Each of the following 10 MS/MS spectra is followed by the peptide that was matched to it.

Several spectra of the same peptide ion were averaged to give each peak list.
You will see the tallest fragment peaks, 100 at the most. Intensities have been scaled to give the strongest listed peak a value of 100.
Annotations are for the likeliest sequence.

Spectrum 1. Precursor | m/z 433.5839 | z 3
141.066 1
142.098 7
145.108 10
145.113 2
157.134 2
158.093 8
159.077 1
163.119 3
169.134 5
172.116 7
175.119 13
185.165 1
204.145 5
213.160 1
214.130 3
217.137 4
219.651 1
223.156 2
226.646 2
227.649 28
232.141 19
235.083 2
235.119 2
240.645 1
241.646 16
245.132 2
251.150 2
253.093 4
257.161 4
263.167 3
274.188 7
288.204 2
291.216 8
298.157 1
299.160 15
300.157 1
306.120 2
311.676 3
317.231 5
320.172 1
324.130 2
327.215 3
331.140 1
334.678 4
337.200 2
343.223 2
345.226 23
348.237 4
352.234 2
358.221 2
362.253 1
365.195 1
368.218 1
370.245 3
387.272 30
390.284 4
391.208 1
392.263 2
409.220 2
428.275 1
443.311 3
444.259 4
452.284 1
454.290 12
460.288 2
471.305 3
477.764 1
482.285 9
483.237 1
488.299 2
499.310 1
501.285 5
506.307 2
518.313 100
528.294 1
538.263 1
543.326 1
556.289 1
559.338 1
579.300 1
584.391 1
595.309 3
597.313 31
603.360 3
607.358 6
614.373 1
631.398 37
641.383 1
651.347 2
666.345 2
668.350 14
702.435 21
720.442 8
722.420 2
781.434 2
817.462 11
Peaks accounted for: 145.108 = intact tag; 158.093 = y1-NH3; 175.119 = y1; 185.165 = int(IV-CO); 204.145 = a1; 213.160 = int(IV); 217.137 = int(IM-CO); 223.156 = int(LH-CO); 232.141 = b1; 241.646 = b3²⁺; 245.132 = int(IM); 251.150 = int(LH); 253.093 = int(HD); 257.161 = y2-NH3; 274.188 = y2; 299.160 = b4²⁺; 300.157 = int(DAI); 317.231 = a2; 324.130 = int(HDA); 327.215 = b2-H2O; 334.678 = b5²⁺; 345.226 = b2; 358.221 = int(IMI); 370.245 = y3-NH3; 387.272 = y3; 454.290 = a3; 477.764 = y8²⁺; 482.285 = b3; 501.285 = y4-NH3; 518.313 = y4; 579.300 = b4-H2O; 597.313 = b4; 614.373 = y5-NH3; 631.398 = y5; 668.350 = b5; 702.435 = y6; 781.434 = b6; 817.462 = y7
Best candidate: [iTRAQ4plex]-SLHDAIMIVR (0.99)

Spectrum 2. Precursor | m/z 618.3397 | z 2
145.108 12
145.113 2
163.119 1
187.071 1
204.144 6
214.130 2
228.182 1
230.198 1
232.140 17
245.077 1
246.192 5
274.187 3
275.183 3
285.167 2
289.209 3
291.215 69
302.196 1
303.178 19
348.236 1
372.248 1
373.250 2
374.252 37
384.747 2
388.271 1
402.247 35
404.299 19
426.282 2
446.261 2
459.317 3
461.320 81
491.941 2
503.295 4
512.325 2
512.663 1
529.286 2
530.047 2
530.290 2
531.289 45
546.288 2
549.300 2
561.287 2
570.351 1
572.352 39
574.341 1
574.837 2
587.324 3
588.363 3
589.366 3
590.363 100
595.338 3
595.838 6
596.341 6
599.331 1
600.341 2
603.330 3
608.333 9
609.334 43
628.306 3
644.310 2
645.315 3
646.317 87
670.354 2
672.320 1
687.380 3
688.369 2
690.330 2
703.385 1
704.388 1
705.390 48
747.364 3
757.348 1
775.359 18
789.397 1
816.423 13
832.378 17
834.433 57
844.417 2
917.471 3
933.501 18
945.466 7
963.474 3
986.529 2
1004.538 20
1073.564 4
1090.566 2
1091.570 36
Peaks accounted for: 145.108 = intact tag; 187.071 = int(EG); 204.144 = a1; 232.140 = b1; 245.077 = int(ED); 274.187 = y1-NH3; 275.183 = a2; 285.167 = b2-H2O; 291.215 = y1; 303.178 = b2; 374.252 = a3; 402.247 = b3; 404.299 = y2; 461.320 = y3; 503.295 = a4; 531.289 = b4; 572.352 = y4-H2O; 590.363 = y4; 609.334 = precursor-H2O²⁺; 628.306 = b5-H2O; 646.317 = b5; 687.380 = y5-H2O; 688.369 = y5-NH3; 705.390 = y5; 747.364 = a6; 757.348 = b6-H2O; 775.359 = b6; 816.423 = y6-H2O; 832.378 = b7; 834.433 = y6; 917.471 = a8; 933.501 = y7; 945.466 = b8; 986.529 = y8-H2O; 1004.538 = y8
Best candidate: [iTRAQ4plex]-SAVEDEGLK[iTRAQ4plex] (0.99)

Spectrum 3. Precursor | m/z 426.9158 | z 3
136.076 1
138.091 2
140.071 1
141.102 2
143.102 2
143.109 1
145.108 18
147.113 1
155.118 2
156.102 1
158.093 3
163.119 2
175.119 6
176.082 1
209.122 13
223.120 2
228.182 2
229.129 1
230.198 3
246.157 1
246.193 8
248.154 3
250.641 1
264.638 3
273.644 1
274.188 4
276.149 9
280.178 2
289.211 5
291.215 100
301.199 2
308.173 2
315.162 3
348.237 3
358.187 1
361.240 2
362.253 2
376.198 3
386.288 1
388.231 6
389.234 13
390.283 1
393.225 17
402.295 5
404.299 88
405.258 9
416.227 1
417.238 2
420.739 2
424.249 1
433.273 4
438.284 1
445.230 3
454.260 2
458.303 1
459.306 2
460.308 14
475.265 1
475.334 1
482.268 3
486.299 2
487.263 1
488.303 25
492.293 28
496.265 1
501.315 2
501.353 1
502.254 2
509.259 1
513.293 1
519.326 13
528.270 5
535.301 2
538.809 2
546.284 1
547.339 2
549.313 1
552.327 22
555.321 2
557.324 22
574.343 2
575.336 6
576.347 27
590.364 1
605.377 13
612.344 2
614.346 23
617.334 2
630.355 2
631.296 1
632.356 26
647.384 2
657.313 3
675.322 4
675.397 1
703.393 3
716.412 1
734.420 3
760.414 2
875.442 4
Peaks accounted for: 145.108 = intact tag; 248.154 = a1; 274.188 = y1-NH3; 276.149 = b1; 291.215 = y1; 315.162 = int(VSGA); 361.240 = a2; 386.288 = y2-H2O; 389.234 = b2; 404.299 = y2; 460.308 = a3; 488.303 = b3; 501.315 = y3-H2O; 519.326 = y3; 547.339 = a4; 557.324 = b4-H2O; 575.336 = b4; 576.347 = y4; 614.346 = b5-H2O; 630.355 = y5-NH3; 632.356 = b5; 647.384 = y5; 675.397 = a6; 703.393 = b6; 760.414 = b7; 875.442 = b8
Best candidate: [iTRAQ4plex]-MLVSGAGDIK[iTRAQ4plex] (0.99)

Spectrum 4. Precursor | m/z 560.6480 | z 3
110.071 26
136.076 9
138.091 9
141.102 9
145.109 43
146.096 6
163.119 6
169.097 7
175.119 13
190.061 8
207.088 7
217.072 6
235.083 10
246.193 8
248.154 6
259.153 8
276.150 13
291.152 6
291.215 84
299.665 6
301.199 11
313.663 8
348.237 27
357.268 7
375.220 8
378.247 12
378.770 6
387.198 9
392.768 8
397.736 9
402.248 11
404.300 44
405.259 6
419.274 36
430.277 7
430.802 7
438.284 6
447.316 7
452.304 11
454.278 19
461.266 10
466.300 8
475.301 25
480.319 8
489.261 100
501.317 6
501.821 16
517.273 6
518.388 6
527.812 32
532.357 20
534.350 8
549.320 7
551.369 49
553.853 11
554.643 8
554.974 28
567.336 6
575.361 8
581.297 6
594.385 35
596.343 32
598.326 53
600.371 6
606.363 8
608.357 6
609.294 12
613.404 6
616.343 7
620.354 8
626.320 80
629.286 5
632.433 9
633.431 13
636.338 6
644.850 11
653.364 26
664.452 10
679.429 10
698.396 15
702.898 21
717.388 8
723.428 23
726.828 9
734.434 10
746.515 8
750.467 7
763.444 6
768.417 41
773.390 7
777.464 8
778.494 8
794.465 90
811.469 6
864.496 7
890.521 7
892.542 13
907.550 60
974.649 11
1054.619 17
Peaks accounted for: 110.071 = imm. H; 145.109 = intact tag; 175.119 = y1; 248.154 = a1; 276.150 = b1; 313.663 = b4²⁺; 375.220 = b2; 387.198 = b5²⁺; 397.736 = y5²⁺; 447.316 = y2; 454.278 = y6²⁺; 461.266 = a3; 489.261 = b3; 527.812 = y7²⁺; 549.320 = int(EFK[iTRAQ4plex]); 554.643 = precursor-H2O³⁺; 554.974 = precursor-NH3³⁺; 594.385 = y3; 596.343 = y8²⁺; 598.326 = a4; 609.294 = b4-NH3; 620.354 = int(AEFK[iTRAQ4plex]); 626.320 = b4; 644.850 = y9-NH3²⁺; 653.364 = y9²⁺; 702.898 = y10²⁺; 723.428 = y4; 773.390 = b5; 794.465 = y5; 890.521 = y6-NH3; 907.550 = y6; 1054.619 = y7
Best candidate: [iTRAQ4plex]-MVNHFIAEFK[iTRAQ4plex]R (0.99)

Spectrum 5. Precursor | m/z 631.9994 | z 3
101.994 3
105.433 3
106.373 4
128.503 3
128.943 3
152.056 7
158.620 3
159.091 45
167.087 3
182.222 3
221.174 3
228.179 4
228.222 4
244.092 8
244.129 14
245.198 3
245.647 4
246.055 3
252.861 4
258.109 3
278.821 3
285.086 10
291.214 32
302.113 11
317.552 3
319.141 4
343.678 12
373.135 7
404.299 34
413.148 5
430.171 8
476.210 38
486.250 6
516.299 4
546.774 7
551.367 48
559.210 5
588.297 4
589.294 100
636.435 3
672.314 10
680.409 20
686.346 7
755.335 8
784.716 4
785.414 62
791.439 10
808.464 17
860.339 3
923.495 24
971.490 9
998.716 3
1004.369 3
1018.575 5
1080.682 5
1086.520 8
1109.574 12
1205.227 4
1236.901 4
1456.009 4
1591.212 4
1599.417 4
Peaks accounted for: 159.091 = imm. W; 244.092 = int(DQ); 258.109 = int(QE); 291.214 = y1; 302.113 = int(WD); 373.135 = int(DQE); 404.299 = y2; 430.171 = int(WDQ); 476.210 = b3; 546.774 = y7-NH3²⁺; 551.367 = y3; 559.210 = int(WDQE); 589.294 = b4; 680.409 = y4; 686.346 = b5; 755.335 = int(PVWDQE); 785.414 = b6; 791.439 = y5-NH3; 808.464 = y5; 923.495 = y6; 971.490 = b7; 1086.520 = b8; 1109.574 = y7
Best candidate: [iTRAQ4plex]-TDDIPVWDQEFLK[iTRAQ4plex] (0.99)

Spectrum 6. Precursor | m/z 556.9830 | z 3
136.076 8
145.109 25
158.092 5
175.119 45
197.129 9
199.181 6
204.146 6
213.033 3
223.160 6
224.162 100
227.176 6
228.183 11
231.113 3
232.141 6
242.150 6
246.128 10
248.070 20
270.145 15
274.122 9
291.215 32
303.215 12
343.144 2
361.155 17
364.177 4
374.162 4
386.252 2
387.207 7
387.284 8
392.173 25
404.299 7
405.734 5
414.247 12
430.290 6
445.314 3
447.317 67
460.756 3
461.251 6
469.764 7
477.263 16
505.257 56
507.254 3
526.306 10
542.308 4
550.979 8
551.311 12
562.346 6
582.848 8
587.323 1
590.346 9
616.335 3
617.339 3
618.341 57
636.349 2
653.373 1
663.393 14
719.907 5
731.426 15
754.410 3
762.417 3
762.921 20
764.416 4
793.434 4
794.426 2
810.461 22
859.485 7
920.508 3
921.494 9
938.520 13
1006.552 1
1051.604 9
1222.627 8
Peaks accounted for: 145.109 = intact tag; 158.092 = y1-NH3; 175.119 = y1; 199.181 = int(LL-CO); 204.146 = a1; 224.162 = y2²⁺; 227.176 = int(LL); 232.141 = b1; 242.150 = int(LQ); 246.128 = int(C[Carbamidomethyl]L-CO); 274.122 = int(C[Carbamidomethyl]L); 364.177 = a2; 374.162 = b2-H2O; 387.207 = int(C[Carbamidomethyl]LL); 392.173 = b2; 405.734 = y5²⁺; 430.290 = y2-NH3; 447.317 = y2; 460.756 = y6-H2O²⁺; 461.251 = y6-NH3²⁺; 469.764 = y6²⁺; 477.263 = a3; 505.257 = b3; 526.306 = y7²⁺; 550.979 = precursor-H2O³⁺; 551.311 = precursor-NH3³⁺; 562.346 = y3; 582.848 = y8²⁺; 590.346 = a4; 618.341 = b4; 636.349 = int(FTDK[iTRAQ4plex]); 663.393 = y4; 731.426 = b5; 793.434 = y5-NH3; 794.426 = y5-NH3 isotope; 810.461 = y5; 859.485 = b6; 920.508 = y6-H2O; 921.494 = y6-NH3; 938.520 = y6; 1006.552 = b7; 1051.604 = y7; 1222.627 = b9
Best candidate: [iTRAQ4plex]-SC[Carbamidomethyl]LLLQFTDK[iTRAQ4plex]R (0.99)

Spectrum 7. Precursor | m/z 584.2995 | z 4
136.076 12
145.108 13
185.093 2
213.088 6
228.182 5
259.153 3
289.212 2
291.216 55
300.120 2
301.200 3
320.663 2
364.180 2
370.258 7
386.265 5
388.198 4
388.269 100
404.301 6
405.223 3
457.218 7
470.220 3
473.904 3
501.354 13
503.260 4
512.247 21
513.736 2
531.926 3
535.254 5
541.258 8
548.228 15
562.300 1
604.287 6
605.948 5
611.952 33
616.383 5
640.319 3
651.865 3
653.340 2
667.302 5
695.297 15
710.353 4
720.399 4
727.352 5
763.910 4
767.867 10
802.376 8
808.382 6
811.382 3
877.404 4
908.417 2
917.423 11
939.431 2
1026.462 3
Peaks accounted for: 145.108 = intact tag; 185.093 = int(SP); 213.088 = int(PD); 259.153 = b1; 291.216 = y1; 300.120 = int(DSP); 370.258 = y2-H2O; 388.198 = b2; 388.269 = y2; 473.904 = b9³⁺; 501.354 = y3; 503.260 = int(K[iTRAQ4plex]DD); 512.247 = b10³⁺; 541.258 = b11³⁺; 548.228 = b3; 611.952 = b13³⁺; 616.383 = y4; 640.319 = int(HK[iTRAQ4plex]DD); 651.865 = y9²⁺; 667.302 = a4; 695.297 = b4; 710.353 = b9²⁺; 720.399 = y10²⁺; 763.910 = y11²⁺; 767.867 = b10²⁺; 802.376 = b11-H2O²⁺; 808.382 = b5; 811.382 = b11²⁺; 877.404 = b6-H2O; 908.417 = b13-H2O²⁺; 917.423 = b13²⁺
Best candidate: [iTRAQ4plex]-NEC[Carbamidomethyl]FLSHK[iTRAQ4plex]DDSPDLPK[iTRAQ4plex] (0.99)

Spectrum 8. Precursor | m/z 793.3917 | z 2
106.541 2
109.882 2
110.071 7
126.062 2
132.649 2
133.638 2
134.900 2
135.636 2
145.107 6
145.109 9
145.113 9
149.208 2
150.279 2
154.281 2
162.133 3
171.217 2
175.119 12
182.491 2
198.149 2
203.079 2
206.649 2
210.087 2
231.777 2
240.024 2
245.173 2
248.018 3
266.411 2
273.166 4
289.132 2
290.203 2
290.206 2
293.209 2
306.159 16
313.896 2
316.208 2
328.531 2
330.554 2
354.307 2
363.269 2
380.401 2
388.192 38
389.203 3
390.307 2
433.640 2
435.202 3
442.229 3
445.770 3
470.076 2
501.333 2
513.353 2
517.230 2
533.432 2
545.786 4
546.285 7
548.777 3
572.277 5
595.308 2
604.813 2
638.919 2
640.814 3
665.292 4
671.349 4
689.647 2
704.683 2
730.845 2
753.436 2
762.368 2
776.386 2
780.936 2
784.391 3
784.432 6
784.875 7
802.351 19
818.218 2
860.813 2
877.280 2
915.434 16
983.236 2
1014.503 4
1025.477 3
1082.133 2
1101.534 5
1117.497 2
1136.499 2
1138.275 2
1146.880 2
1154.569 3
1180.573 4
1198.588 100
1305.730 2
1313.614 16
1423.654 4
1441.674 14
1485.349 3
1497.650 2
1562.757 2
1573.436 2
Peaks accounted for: 110.071 = imm. H; 145.109 = intact tag; 175.119 = y1; 245.173 = a1; 273.166 = b1; 289.132 = y2-NH3; 306.159 = y2; 388.192 = b2; 389.203 = b2 isotope; 435.202 = y3; 572.277 = b4; 640.814 = b10²⁺; 665.292 = y5; 671.349 = b5; 784.391 = precursor-H2O²⁺; 784.432 = b6; 784.875 = precursor-NH3²⁺; 802.351 = y6; 915.434 = y7; 1014.503 = y8; 1101.534 = y9; 1180.573 = y10-H2O; 1198.588 = y10; 1313.614 = y11
Best candidate: [iTRAQ4plex]-QDPSVLHTEEMR (0.99)

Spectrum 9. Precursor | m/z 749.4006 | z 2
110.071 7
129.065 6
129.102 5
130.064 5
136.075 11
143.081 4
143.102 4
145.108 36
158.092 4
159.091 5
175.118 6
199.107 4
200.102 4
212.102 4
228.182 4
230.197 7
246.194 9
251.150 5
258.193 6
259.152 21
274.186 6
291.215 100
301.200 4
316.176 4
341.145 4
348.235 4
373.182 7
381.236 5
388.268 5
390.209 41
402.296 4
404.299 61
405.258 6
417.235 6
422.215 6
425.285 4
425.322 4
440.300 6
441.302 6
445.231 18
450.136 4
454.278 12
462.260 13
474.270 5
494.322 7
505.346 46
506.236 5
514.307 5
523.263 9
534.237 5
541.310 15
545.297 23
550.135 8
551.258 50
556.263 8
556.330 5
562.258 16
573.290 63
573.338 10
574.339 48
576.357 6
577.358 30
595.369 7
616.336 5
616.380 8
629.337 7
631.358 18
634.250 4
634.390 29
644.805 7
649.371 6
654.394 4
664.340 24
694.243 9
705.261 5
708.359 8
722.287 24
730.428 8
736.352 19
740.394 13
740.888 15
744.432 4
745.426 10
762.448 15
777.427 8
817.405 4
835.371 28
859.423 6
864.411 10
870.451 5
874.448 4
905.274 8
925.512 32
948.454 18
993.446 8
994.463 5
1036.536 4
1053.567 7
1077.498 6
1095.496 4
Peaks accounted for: 136.075 = imm. Y; 145.108 = intact tag; 159.091 = imm. W; 259.152 = b1; 274.186 = y1-NH3; 291.215 = y1; 404.299 = y2; 417.235 = a2; 445.231 = b2; 505.346 = y3; 545.297 = a3; 556.263 = b3-NH3; 573.290 = b3; 616.380 = y4-H2O; 634.390 = y4; 708.359 = a4; 736.352 = b4; 740.394 = precursor-H2O²⁺; 740.888 = precursor-NH3²⁺; 744.432 = y5-H2O; 745.426 = y5-NH3; 762.448 = y5; 864.411 = b5; 925.512 = y6; 993.446 = b6; 994.463 = b6 isotope; 1036.536 = y7-NH3; 1053.567 = y7
Best candidate: [iTRAQ4plex]-NWQYQETIK[iTRAQ4plex] (0.99)

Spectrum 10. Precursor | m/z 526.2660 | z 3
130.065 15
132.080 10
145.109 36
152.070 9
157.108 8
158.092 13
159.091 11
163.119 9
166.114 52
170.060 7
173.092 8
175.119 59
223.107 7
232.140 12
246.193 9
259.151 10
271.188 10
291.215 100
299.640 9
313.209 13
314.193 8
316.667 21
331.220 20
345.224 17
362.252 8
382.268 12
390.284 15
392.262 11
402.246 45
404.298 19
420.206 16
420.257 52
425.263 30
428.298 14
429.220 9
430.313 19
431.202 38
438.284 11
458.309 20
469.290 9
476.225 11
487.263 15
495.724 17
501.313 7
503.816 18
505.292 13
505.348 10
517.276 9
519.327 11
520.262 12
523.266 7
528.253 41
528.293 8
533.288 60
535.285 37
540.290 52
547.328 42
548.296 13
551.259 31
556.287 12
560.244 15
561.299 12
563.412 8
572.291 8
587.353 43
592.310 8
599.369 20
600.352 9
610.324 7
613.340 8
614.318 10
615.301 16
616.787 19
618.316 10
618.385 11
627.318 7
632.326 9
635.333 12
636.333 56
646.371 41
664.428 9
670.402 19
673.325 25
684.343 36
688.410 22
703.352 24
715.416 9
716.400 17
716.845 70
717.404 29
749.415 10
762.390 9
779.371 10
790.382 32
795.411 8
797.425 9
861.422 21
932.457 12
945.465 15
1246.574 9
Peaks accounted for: 145.109 = intact tag; 157.108 = y1-H2O; 158.092 = y1-NH3; 159.091 = imm. W; 166.114 = y2²⁺; 175.119 = y1; 232.140 = b1; 313.209 = y2-H2O; 314.193 = y2-NH3; 316.667 = y4²⁺; 331.220 = y2; 345.224 = b2; 429.220 = y3-NH3; 430.313 = a3; 431.202 = y7²⁺; 458.309 = b3; 495.724 = y8²⁺; 520.262 = precursor-H2O³⁺; 560.244 = y9²⁺; 587.353 = b4; 614.318 = y4-H2O; 615.301 = y4-NH3; 616.787 = y10²⁺; 632.326 = y4; 673.325 = y11²⁺; 688.410 = a5; 716.400 = b5; 945.465 = b8; 1246.574 = b10
Best candidate: [iTRAQ4plex]-SLIEEGGDWDRR (0.99)

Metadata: Species: Plasmodium falciparum. Fragmentation = HCD.